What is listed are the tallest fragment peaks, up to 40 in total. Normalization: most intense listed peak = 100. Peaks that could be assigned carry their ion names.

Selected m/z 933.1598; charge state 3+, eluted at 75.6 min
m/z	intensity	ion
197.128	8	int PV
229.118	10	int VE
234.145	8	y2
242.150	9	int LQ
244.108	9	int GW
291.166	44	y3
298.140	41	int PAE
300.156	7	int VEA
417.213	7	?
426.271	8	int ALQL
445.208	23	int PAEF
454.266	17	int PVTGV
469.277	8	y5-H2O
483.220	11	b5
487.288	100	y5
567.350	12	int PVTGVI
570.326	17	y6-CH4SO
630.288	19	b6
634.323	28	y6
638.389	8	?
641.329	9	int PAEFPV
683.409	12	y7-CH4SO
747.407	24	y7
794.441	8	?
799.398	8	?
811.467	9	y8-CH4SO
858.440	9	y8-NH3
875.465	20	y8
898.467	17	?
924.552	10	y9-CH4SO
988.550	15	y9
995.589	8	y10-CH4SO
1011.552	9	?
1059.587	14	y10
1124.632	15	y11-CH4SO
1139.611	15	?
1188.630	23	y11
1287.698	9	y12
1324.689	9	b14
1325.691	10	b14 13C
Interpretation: GQPAEFPVTGVIAGWVEALQLM(+15.99)PVGSK
Conf.: high, 99%
Modified residues: oxidation on M22
Elemental formula: C128H201N31O37S
Intensity explained: 89%
Cleavages seen: 13 of 26
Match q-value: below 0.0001
Protein: Peptidyl-prolyl cis-trans isomerase (fklB, B6ELM8)
Taxon: Aliivibrio salmonicida

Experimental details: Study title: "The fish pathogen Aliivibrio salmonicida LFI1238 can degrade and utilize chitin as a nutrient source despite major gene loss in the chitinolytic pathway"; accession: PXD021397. Derived from Aliivibrio salmonicida LFI1238. Proteolytic enzyme: trypsin. Acquisition: HCD on Q Exactive.